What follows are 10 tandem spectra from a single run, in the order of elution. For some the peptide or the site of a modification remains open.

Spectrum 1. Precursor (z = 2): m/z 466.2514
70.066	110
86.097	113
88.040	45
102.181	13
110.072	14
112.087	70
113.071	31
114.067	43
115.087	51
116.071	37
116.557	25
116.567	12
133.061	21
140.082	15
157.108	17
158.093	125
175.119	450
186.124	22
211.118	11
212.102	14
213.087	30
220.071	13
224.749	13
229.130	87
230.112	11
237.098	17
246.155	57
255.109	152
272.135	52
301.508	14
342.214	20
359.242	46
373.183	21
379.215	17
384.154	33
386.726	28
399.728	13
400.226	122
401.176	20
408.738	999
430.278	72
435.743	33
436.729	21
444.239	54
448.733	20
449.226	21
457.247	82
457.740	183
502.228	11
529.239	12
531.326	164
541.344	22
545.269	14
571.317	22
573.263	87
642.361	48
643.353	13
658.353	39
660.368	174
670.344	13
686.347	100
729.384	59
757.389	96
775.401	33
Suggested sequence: unassigned

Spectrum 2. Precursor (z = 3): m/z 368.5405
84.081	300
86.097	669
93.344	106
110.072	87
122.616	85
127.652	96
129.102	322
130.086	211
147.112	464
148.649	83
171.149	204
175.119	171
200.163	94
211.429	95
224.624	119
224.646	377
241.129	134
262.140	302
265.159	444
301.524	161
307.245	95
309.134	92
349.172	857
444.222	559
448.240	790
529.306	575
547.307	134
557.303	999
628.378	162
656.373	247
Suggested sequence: TREGLVVSDK
Confidence: 0.99
Other contenders: none
Explained intensity: 76%
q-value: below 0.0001
Residues the ladder does not order: T1-G4
Peak labels:
84.081	300 (Imm-K-NH3)
86.097	669 (Imm-L/I)
93.344	106 (unknown)
110.072	87 (unknown)
122.616	85 (unknown)
127.652	96 (unknown)
129.102	322 (y1-H2O)
130.086	211 (y1-NH3)
147.112	464 (y1)
148.649	83 (unknown)
171.149	204 (unknown)
175.119	171 (unknown)
200.163	94 (unknown)
211.429	95 (unknown)
224.624	119 (y4 2+)
224.646	377 (unknown)
241.129	134 (b2-NH3)
262.140	302 (y2)
265.159	444 (unknown)
301.524	161 (unknown)
307.245	95 (unknown)
309.134	92 (unknown)
349.172	857 (y3)
444.222	559 (b4)
448.240	790 (y4)
529.306	575 (y5-H2O)
547.307	134 (y5)
557.303	999 (b5)
628.378	162 (a6)
656.373	247 (b6)

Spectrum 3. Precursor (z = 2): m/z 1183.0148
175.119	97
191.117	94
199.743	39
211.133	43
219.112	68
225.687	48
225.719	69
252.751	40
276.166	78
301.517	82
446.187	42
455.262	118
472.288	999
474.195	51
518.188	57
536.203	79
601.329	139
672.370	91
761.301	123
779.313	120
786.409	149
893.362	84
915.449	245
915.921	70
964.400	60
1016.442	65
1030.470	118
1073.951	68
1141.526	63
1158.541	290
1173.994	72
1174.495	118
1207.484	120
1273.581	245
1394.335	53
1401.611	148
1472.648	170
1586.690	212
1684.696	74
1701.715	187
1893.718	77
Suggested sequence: AFDSDKDNAQDQDENAEPVTR
Confidence: 0.99
Other contenders: none
Explained intensity: 90%
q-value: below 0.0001
Residues the ladder does not order: A1-F2, S4-D5, P18-V19
Peak labels:
175.119	97 (y1)
191.117	94 (a2)
199.743	39 (unknown)
211.133	43 (unknown)
219.112	68 (b2)
225.687	48 (unknown)
225.719	69 (unknown)
252.751	40 (unknown)
276.166	78 (y2)
301.517	82 (unknown)
446.187	42 (internal DSDK)
455.262	118 (y4-NH3)
472.288	999 (y4)
474.195	51 (unknown)
518.188	57 (b5-H2O)
536.203	79 (b5)
601.329	139 (y5)
672.370	91 (y6)
761.301	123 (b7-H2O)
779.313	120 (b7)
786.409	149 (y7)
893.362	84 (b8)
915.449	245 (y8)
915.921	70 (unknown)
964.400	60 (b9)
1016.442	65 (y18 2+)
1030.470	118 (y9)
1073.951	68 (y19 2+)
1141.526	63 (y10-NH3)
1158.541	290 (y10)
1173.994	72 (prec-H2O 2+)
1174.495	118 (prec-NH3 2+)
1207.484	120 (b11)
1273.581	245 (y11)
1394.335	53 (unknown)
1401.611	148 (y12)
1472.648	170 (y13)
1586.690	212 (y14)
1684.696	74 (y15-NH3)
1701.715	187 (y15)
1893.718	77 (b17)

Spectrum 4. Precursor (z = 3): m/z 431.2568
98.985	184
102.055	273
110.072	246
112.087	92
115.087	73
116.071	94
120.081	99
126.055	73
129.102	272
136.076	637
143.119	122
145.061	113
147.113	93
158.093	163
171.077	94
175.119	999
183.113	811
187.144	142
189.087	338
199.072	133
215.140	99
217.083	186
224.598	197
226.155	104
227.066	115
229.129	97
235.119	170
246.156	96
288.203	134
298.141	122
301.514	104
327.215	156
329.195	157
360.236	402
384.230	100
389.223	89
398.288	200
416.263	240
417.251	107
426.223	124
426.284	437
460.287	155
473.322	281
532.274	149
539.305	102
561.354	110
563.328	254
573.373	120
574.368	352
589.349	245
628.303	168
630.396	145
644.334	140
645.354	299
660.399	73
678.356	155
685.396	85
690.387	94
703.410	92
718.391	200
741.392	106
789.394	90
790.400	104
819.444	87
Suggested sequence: RGIVYETIGKR
Confidence: 0.99
Other contenders: none
Explained intensity: 40%
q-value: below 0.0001
Residues the ladder does not order: R1-I3, G9-K10
Peak labels:
98.985	184 (unknown)
102.055	273 (Imm-E)
110.072	246 (unknown)
112.087	92 (Imm-R-NH3)
115.087	73 (unknown)
116.071	94 (unknown)
120.081	99 (unknown)
126.055	73 (unknown)
129.102	272 (unknown)
136.076	637 (Imm-Y)
143.119	122 (unknown)
145.061	113 (unknown)
147.113	93 (unknown)
158.093	163 (y1-NH3)
171.077	94 (unknown)
175.119	999 (y1)
183.113	811 (unknown)
187.144	142 (unknown)
189.087	338 (unknown)
199.072	133 (unknown)
215.140	99 (unknown)
217.083	186 (unknown)
224.598	197 (unknown)
226.155	104 (unknown)
227.066	115 (unknown)
229.129	97 (unknown)
235.119	170 (unknown)
246.156	96 (unknown)
288.203	134 (unknown)
298.141	122 (unknown)
301.514	104 (unknown)
327.215	156 (b3)
329.195	157 (unknown)
360.236	402 (y3)
384.230	100 (unknown)
389.223	89 (unknown)
398.288	200 (a4)
416.263	240 (unknown)
417.251	107 (unknown)
426.223	124 (unknown)
426.284	437 (b4)
460.287	155 (unknown)
473.322	281 (y4)
532.274	149 (unknown)
539.305	102 (unknown)
561.354	110 (a5)
563.328	254 (unknown)
573.373	120 (unknown)
574.368	352 (y5)
589.349	245 (b5)
628.303	168 (unknown)
630.396	145 (unknown)
644.334	140 (unknown)
645.354	299 (unknown)
660.399	73 (unknown)
678.356	155 (unknown)
685.396	85 (y6-H2O)
690.387	94 (unknown)
703.410	92 (y6)
718.391	200 (b6)
741.392	106 (unknown)
789.394	90 (unknown)
790.400	104 (unknown)
819.444	87 (b7)

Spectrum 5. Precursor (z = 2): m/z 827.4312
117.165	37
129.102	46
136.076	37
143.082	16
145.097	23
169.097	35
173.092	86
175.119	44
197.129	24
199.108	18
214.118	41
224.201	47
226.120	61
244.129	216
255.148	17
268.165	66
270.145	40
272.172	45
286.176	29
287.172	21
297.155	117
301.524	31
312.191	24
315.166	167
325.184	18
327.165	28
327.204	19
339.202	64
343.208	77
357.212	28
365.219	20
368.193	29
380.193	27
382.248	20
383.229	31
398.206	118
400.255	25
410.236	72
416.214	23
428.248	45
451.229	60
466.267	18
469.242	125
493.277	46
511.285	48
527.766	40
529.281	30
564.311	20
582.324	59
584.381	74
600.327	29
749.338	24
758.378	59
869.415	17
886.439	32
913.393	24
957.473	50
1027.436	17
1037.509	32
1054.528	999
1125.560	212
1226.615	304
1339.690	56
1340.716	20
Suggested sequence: TAAALTAPAQGTAGEAPR
Confidence: 0.99
Other contenders: none
Explained intensity: 75%
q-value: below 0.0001
Residues the ladder does not order: T1-A2, G11-E15
Peak labels:
117.165	37 (unknown)
129.102	46 (unknown)
136.076	37 (unknown)
143.082	16 (internal AA)
145.097	23 (a2)
169.097	35 (internal AP)
173.092	86 (b2)
175.119	44 (y1)
197.129	24 (unknown)
199.108	18 (unknown)
214.118	41 (internal AAA)
224.201	47 (unknown)
226.120	61 (b3-H2O)
244.129	216 (b3)
255.148	17 (y2-NH3)
268.165	66 (internal ALT-H2O)
270.145	40 (internal TAP)
272.172	45 (y2)
286.176	29 (internal ALT)
287.172	21 (a4)
297.155	117 (b4-H2O)
301.524	31 (unknown)
312.191	24 (unknown)
315.166	167 (b4)
325.184	18 (unknown)
327.165	28 (unknown)
327.204	19 (internal AAAL)
339.202	64 (unknown)
343.208	77 (y3)
357.212	28 (internal AALT)
365.219	20 (unknown)
368.193	29 (internal APAQ)
380.193	27 (unknown)
382.248	20 (unknown)
383.229	31 (internal LTAP)
398.206	118 (unknown)
400.255	25 (a5)
410.236	72 (b5-H2O)
416.214	23 (unknown)
428.248	45 (b5)
451.229	60 (unknown)
466.267	18 (unknown)
469.242	125 (unknown)
493.277	46 (unknown)
511.285	48 (b6-H2O)
527.766	40 (y11 2+)
529.281	30 (unknown)
564.311	20 (unknown)
582.324	59 (b7-H2O)
584.381	74 (unknown)
600.327	29 (b7)
749.338	24 (unknown)
758.378	59 (y8)
869.415	17 (y9-NH3)
886.439	32 (y9)
913.393	24 (unknown)
957.473	50 (y10)
1027.436	17 (unknown)
1037.509	32 (unknown)
1054.528	999 (y11)
1125.560	212 (y12)
1226.615	304 (y13)
1339.690	56 (y14)
1340.716	20 (unknown)

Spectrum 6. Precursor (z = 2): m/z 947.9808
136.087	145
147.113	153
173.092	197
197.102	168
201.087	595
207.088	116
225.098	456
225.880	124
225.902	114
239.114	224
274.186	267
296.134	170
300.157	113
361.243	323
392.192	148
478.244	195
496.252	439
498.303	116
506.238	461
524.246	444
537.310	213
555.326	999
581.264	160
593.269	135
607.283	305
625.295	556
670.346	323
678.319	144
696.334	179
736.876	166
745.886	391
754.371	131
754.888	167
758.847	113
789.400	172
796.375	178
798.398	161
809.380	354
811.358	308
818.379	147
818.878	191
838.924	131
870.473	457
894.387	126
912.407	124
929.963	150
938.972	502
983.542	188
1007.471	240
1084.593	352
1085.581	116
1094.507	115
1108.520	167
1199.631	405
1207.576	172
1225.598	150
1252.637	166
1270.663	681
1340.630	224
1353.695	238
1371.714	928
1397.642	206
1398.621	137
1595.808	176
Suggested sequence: AEVSHTADTITVDGHTIK
Confidence: 0.99
Other contenders: none
Explained intensity: 86%
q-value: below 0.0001
Residues the ladder does not order: A1-E2, T11-V12
Peak labels:
136.087	145 (unknown)
147.113	153 (y1)
173.092	197 (a2)
197.102	168 (internal SH-CO)
201.087	595 (b2)
207.088	116 (internal SH-H2O)
225.098	456 (internal SH)
225.880	124 (unknown)
225.902	114 (unknown)
239.114	224 (internal HT)
274.186	267 (unknown)
296.134	170 (internal GHT)
300.157	113 (b3)
361.243	323 (y3)
392.192	148 (unknown)
478.244	195 (unknown)
496.252	439 (a5)
498.303	116 (y4)
506.238	461 (b5-H2O)
524.246	444 (b5)
537.310	213 (y5-H2O)
555.326	999 (y5)
581.264	160 (unknown)
593.269	135 (unknown)
607.283	305 (b6-H2O)
625.295	556 (b6)
670.346	323 (y6)
678.319	144 (b7-H2O)
696.334	179 (b7)
736.876	166 (unknown)
745.886	391 (y14-H2O 2+)
754.371	131 (unknown)
754.888	167 (y14 2+)
758.847	113 (b15-H2O 2+)
789.400	172 (y15-H2O 2+)
796.375	178 (unknown)
798.398	161 (y15 2+)
809.380	354 (b16-H2O 2+)
811.358	308 (b8)
818.379	147 (b16 2+)
818.878	191 (b16 2+ 13C)
838.924	131 (y16-H2O 2+)
870.473	457 (y8)
894.387	126 (b9-H2O)
912.407	124 (b9)
929.963	150 (unknown)
938.972	502 (prec-H2O 2+)
983.542	188 (y9)
1007.471	240 (b10-H2O)
1084.593	352 (y10)
1085.581	116 (unknown)
1094.507	115 (unknown)
1108.520	167 (b11-H2O)
1199.631	405 (y11)
1207.576	172 (b12-H2O)
1225.598	150 (b12)
1252.637	166 (y12-H2O)
1270.663	681 (y12)
1340.630	224 (b13)
1353.695	238 (y13-H2O)
1371.714	928 (y13)
1397.642	206 (b14)
1398.621	137 (unknown)
1595.808	176 (y15)

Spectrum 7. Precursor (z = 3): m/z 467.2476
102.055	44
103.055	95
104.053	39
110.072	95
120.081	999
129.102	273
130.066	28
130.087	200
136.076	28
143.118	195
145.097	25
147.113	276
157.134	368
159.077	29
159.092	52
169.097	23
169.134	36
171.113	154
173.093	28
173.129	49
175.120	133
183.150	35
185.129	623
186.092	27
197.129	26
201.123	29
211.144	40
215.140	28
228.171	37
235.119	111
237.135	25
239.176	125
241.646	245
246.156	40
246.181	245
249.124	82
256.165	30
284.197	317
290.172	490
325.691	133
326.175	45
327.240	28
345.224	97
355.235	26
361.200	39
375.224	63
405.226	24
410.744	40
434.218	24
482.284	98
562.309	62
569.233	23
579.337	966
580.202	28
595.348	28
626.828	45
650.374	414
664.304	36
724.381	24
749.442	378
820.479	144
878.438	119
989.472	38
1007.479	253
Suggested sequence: AIAGSPMGEPAATVK
Confidence: 0.90
Other contenders: none
Explained intensity: 24%
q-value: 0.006
Residues the ladder does not order: A1-I2, G4-T13
Peak labels:
102.055	44 (Imm-E)
103.055	95 (unknown)
104.053	39 (Imm-M)
110.072	95 (unknown)
120.081	999 (unknown)
129.102	273 (y1-H2O)
130.066	28 (unknown)
130.087	200 (y1-NH3)
136.076	28 (unknown)
143.118	195 (unknown)
145.097	25 (unknown)
147.113	276 (y1)
157.134	368 (a2)
159.077	29 (unknown)
159.092	52 (unknown)
169.097	23 (unknown)
169.134	36 (unknown)
171.113	154 (unknown)
173.093	28 (unknown)
173.129	49 (unknown)
175.120	133 (unknown)
183.150	35 (unknown)
185.129	623 (b2)
186.092	27 (unknown)
197.129	26 (unknown)
201.123	29 (y4-NH3 2+)
211.144	40 (unknown)
215.140	28 (unknown)
228.171	37 (a3)
235.119	111 (unknown)
237.135	25 (unknown)
239.176	125 (unknown)
241.646	245 (unknown)
246.156	40 (unknown)
246.181	245 (y2)
249.124	82 (unknown)
256.165	30 (b3)
284.197	317 (unknown)
290.172	490 (unknown)
325.691	133 (unknown)
326.175	45 (unknown)
327.240	28 (unknown)
345.224	97 (unknown)
355.235	26 (unknown)
361.200	39 (unknown)
375.224	63 (unknown)
405.226	24 (unknown)
410.744	40 (unknown)
434.218	24 (unknown)
482.284	98 (unknown)
562.309	62 (unknown)
569.233	23 (unknown)
579.337	966 (unknown)
580.202	28 (unknown)
595.348	28 (unknown)
626.828	45 (unknown)
650.374	414 (unknown)
664.304	36 (unknown)
724.381	24 (unknown)
749.442	378 (unknown)
820.479	144 (unknown)
878.438	119 (unknown)
989.472	38 (unknown)
1007.479	253 (unknown)

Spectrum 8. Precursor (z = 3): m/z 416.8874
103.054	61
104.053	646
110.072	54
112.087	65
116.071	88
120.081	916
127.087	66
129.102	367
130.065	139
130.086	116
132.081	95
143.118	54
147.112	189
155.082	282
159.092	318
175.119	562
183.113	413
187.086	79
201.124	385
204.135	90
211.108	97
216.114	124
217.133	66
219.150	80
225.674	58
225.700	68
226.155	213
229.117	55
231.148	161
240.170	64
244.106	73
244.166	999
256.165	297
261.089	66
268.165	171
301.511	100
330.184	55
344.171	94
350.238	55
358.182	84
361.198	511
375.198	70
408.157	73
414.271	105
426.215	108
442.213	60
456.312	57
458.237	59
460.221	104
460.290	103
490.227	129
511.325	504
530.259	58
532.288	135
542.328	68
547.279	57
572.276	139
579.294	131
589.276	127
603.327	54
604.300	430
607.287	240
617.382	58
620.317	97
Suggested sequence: KAMEFMPGLPK
Confidence: 0.99
Other contenders: none
Explained intensity: 53%
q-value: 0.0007
Residues the ladder does not order: K1-E4, G8-L9
Peak labels:
103.054	61 (unknown)
104.053	646 (Imm-M)
110.072	54 (unknown)
112.087	65 (unknown)
116.071	88 (unknown)
120.081	916 (Imm-F)
127.087	66 (internal PG-CO)
129.102	367 (y1-H2O)
130.065	139 (unknown)
130.086	116 (y1-NH3)
132.081	95 (unknown)
143.118	54 (unknown)
147.112	189 (y1)
155.082	282 (internal PG)
159.092	318 (unknown)
175.119	562 (unknown)
183.113	413 (b2-NH3)
187.086	79 (unknown)
201.124	385 (unknown)
204.135	90 (unknown)
211.108	97 (unknown)
216.114	124 (unknown)
217.133	66 (unknown)
219.150	80 (unknown)
225.674	58 (unknown)
225.700	68 (unknown)
226.155	213 (y2-H2O)
229.117	55 (unknown)
231.148	161 (unknown)
240.170	64 (unknown)
244.106	73 (unknown)
244.166	999 (y2)
256.165	297 (y5 2+)
261.089	66 (internal ME)
268.165	171 (internal PGL)
301.511	100 (unknown)
330.184	55 (unknown)
344.171	94 (unknown)
350.238	55 (unknown)
358.182	84 (unknown)
361.198	511 (unknown)
375.198	70 (unknown)
408.157	73 (internal MEF)
414.271	105 (y4)
426.215	108 (unknown)
442.213	60 (b4-H2O)
456.312	57 (unknown)
458.237	59 (unknown)
460.221	104 (b4)
460.290	103 (unknown)
490.227	129 (unknown)
511.325	504 (y5)
530.259	58 (unknown)
532.288	135 (unknown)
542.328	68 (unknown)
547.279	57 (unknown)
572.276	139 (unknown)
579.294	131 (a5)
589.276	127 (b5-H2O)
603.327	54 (unknown)
604.300	430 (unknown)
607.287	240 (b5)
617.382	58 (unknown)
620.317	97 (unknown)

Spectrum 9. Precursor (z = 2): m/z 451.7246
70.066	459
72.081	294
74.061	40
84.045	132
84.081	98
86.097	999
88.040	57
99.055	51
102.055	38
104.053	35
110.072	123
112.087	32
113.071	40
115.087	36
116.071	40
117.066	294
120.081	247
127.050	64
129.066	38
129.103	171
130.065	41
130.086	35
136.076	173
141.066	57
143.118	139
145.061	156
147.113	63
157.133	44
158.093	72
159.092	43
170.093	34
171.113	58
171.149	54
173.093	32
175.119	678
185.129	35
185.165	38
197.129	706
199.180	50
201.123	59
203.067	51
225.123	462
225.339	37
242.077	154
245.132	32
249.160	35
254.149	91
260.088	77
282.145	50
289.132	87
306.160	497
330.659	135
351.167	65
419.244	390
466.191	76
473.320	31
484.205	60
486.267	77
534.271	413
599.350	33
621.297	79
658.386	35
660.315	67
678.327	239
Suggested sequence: [Gln->pyro-Glu]-QLGSDIMR
Confidence: 0.99
Other contenders: none
Explained intensity: 71%
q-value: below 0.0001
Residues the ladder does not order: Q1-L2
Peak labels:
70.066	459 (unknown)
72.081	294 (unknown)
74.061	40 (unknown)
84.045	132 (a1)
84.081	98 (unknown)
86.097	999 (Imm-L/I)
88.040	57 (Imm-D)
99.055	51 (unknown)
102.055	38 (unknown)
104.053	35 (Imm-M)
110.072	123 (unknown)
112.087	32 (Imm-R-NH3)
113.071	40 (unknown)
115.087	36 (unknown)
116.071	40 (unknown)
117.066	294 (internal GS-CO)
120.081	247 (unknown)
127.050	64 (internal GS-H2O)
129.066	38 (unknown)
129.103	171 (unknown)
130.065	41 (unknown)
130.086	35 (unknown)
136.076	173 (unknown)
141.066	57 (unknown)
143.118	139 (internal LG-CO)
145.061	156 (internal GS)
147.113	63 (unknown)
157.133	44 (unknown)
158.093	72 (y1-NH3)
159.092	43 (unknown)
170.093	34 (unknown)
171.113	58 (internal LG)
171.149	54 (unknown)
173.093	32 (unknown)
175.119	678 (y1)
185.129	35 (unknown)
185.165	38 (unknown)
197.129	706 (a2)
199.180	50 (unknown)
201.123	59 (unknown)
203.067	51 (internal SD)
225.123	462 (b2)
225.339	37 (unknown)
242.077	154 (internal GSD-H2O)
245.132	32 (internal IM)
249.160	35 (unknown)
254.149	91 (a3)
260.088	77 (internal GSD)
282.145	50 (b3)
289.132	87 (y2-NH3)
306.160	497 (y2)
330.659	135 (y6-H2O 2+)
351.167	65 (b4-H2O)
419.244	390 (y3)
466.191	76 (b5-H2O)
473.320	31 (unknown)
484.205	60 (b5)
486.267	77 (unknown)
534.271	413 (y4)
599.350	33 (unknown)
621.297	79 (y5)
658.386	35 (unknown)
660.315	67 (y6-H2O)
678.327	239 (y6)

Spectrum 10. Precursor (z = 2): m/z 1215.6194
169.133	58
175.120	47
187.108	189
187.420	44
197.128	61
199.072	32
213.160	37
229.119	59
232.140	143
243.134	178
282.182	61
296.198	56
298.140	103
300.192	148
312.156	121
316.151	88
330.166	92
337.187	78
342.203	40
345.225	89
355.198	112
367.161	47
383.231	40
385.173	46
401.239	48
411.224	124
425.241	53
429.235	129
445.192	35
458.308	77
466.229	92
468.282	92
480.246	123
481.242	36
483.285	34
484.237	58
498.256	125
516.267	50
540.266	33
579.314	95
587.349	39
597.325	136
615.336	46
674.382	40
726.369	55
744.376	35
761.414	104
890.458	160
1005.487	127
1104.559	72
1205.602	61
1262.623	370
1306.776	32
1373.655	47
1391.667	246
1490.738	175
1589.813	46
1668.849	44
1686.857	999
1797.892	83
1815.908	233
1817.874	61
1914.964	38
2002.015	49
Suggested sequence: SVLESVEPVVEGTVDESSEIIGR
Confidence: 0.99
Other contenders: none
Explained intensity: 84%
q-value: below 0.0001
Residues the ladder does not order: S1-V2
Peak labels:
169.133	58 (internal PV-CO)
175.120	47 (y1)
187.108	189 (b2)
187.420	44 (unknown)
197.128	61 (internal PV)
199.072	32 (unknown)
213.160	37 (internal VL)
229.119	59 (internal VE)
232.140	143 (y2)
243.134	178 (internal LE)
282.182	61 (b3-H2O)
296.198	56 (internal PVV)
298.140	103 (internal ESV-H2O)
300.192	148 (b3)
312.156	121 (internal LES-H2O)
316.151	88 (internal ESV)
330.166	92 (internal LES)
337.187	78 (unknown)
342.203	40 (internal VLE)
345.225	89 (y3)
355.198	112 (unknown)
367.161	47 (unknown)
383.231	40 (unknown)
385.173	46 (unknown)
401.239	48 (a4)
411.224	124 (b4-H2O)
425.241	53 (internal VEPV)
429.235	129 (b4)
445.192	35 (internal ESVE)
458.308	77 (y4)
466.229	92 (unknown)
468.282	92 (unknown)
480.246	123 (unknown)
481.242	36 (unknown)
483.285	34 (unknown)
484.237	58 (unknown)
498.256	125 (b5-H2O)
516.267	50 (b5)
540.266	33 (unknown)
579.314	95 (unknown)
587.349	39 (y5)
597.325	136 (b6-H2O)
615.336	46 (b6)
674.382	40 (y6)
726.369	55 (b7-H2O)
744.376	35 (b7)
761.414	104 (y7)
890.458	160 (y8)
1005.487	127 (y9)
1104.559	72 (y10)
1205.602	61 (y11)
1262.623	370 (y12)
1306.776	32 (unknown)
1373.655	47 (y13-H2O)
1391.667	246 (y13)
1490.738	175 (y14)
1589.813	46 (y15)
1668.849	44 (y16-H2O)
1686.857	999 (y16)
1797.892	83 (y17-H2O)
1815.908	233 (y17)
1817.874	61 (unknown)
1914.964	38 (y18)
2002.015	49 (y19)

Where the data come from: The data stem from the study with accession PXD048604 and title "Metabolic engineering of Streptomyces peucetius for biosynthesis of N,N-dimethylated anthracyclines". Origin (species): Streptomyces peucetius subsp. caesius. Digestion: trypsin. Mass spectrometer Q Exactive HF, fragmentation HCD.